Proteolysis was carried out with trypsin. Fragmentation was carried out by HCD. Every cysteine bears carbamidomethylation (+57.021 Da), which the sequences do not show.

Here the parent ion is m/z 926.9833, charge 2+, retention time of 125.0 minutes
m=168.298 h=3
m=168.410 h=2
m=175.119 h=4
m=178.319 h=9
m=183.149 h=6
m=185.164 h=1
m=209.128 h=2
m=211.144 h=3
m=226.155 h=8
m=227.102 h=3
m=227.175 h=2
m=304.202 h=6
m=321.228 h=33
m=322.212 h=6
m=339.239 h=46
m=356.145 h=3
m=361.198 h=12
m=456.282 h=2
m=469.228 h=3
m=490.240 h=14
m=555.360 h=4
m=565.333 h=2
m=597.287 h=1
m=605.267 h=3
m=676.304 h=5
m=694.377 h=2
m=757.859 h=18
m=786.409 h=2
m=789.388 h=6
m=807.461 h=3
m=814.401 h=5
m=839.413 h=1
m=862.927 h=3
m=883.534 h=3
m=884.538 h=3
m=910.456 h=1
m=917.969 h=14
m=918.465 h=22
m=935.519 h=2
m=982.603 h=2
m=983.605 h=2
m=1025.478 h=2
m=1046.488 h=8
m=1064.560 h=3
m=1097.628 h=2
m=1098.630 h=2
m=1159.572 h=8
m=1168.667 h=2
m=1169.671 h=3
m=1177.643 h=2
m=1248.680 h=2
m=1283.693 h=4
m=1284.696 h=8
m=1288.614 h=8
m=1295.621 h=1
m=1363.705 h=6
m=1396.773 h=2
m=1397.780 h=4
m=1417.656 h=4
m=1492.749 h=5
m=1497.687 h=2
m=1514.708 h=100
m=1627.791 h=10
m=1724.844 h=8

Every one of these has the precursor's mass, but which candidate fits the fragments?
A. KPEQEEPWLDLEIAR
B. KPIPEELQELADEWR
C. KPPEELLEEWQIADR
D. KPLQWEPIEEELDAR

B

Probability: 90%
Explained peaks:
- 175.119: y1
- 183.149: internal-PI-CO
- 209.128: b2-NH3
- 211.144: internal-PI
- 226.155: b2
- 227.102: internal-PE
- 321.228: b3-H2O
- 322.212: b3-NH3
- 339.239: b3
- 356.145: internal-PEE
- 361.198: y2
- 469.228: internal-IPEE
- 490.240: y3
- 565.333: b5
- 597.287: internal-PEELQ
- 605.267: y4
- 676.304: y5
- 694.377: b6
- 757.859: y12 2+
- 789.388: y6
- 807.461: b7
- 814.401: y13 2+
- 862.927: y14 2+
- 917.969: precursor-H2O 2+
- 918.465: precursor-NH3 2+
- 935.519: b8
- 1046.488: y8
- 1064.560: b9
- 1159.572: y9
- 1177.643: b10
- 1248.680: b11
- 1288.614: y10
- 1363.705: b12
- 1417.656: y11
- 1492.749: b13
- 1497.687: y12-NH3
- 1514.708: y12
- 1627.791: y13
- 1724.844: y14